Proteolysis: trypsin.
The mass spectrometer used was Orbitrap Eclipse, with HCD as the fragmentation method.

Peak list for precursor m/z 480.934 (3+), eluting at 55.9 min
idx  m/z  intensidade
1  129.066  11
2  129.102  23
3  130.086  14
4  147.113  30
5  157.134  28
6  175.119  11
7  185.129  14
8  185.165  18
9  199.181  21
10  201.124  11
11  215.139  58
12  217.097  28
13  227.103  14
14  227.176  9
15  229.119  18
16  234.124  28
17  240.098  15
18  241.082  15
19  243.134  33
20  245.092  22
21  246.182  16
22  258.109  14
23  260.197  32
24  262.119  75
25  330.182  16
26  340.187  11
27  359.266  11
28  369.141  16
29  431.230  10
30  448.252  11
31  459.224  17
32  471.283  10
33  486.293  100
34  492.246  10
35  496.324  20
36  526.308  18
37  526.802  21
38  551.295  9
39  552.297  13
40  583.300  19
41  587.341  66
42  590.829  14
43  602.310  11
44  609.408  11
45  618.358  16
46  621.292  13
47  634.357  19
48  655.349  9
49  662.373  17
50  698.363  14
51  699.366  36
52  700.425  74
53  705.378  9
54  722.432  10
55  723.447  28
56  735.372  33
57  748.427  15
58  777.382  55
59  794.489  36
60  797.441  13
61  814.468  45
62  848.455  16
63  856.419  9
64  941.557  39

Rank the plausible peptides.
IEEQFANLHIVK - firm

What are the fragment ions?
147.113 y1 +K
246.182 y2 +V
359.266 y3 +I
496.324 y4 +H
609.408 y5 +L
723.447 y6 +N
794.489 y7 +A
941.557 y8 +F
471.283 y8(2+)
243.134 b2 +IE
129.102 y1-H2O
130.086 y1-NH3
526.802 y9-NH3(2+)
590.829 y10-H2O(2+)
655.349 y11-H2O(2+)
215.139 a2
Likely co-fragmented peptide: FNITPEIK [z=2] - y2 260.197, b2 262.119, y4 486.293, y5 587.341, y6 700.425, y7 814.468